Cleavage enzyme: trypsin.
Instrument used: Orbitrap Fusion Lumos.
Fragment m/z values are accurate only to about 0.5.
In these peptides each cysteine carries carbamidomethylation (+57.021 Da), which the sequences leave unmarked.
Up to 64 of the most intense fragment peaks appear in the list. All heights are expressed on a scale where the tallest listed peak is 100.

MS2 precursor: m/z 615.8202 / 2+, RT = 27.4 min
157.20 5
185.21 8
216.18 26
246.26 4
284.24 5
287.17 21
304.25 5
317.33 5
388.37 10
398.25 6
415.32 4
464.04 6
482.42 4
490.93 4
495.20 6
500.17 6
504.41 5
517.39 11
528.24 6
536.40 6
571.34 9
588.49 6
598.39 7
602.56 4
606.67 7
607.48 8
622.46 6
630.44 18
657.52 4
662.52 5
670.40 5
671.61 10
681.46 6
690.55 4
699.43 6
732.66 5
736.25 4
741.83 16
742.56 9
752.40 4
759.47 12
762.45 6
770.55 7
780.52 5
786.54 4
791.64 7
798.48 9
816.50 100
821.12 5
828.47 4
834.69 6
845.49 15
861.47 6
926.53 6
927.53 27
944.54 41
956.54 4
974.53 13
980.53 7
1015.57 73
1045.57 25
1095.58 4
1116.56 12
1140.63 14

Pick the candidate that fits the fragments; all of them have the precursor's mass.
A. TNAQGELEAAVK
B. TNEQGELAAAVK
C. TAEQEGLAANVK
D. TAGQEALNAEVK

A = TNAQGELEAAVK. The b and y ions that match come to 12 for A, 6 for B, 1 for C and 2 for D.

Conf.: near certain, 99%
Peaks accounted for: 246.26 is y2+, 317.33 is y3+, 388.37 is y4+, 517.39 is y5+, 630.44 is y6+, 759.47 is y7+, 816.50 is y8+, 944.54 is y9+, 1015.57 is y10+, 216.18 is b2+, 287.17 is b3+, 415.32 is b4+, 798.48 is y8-H2O+, 926.53 is y9-H2O+, 927.53 is y9-NH3+, 398.25 is b4-NH3+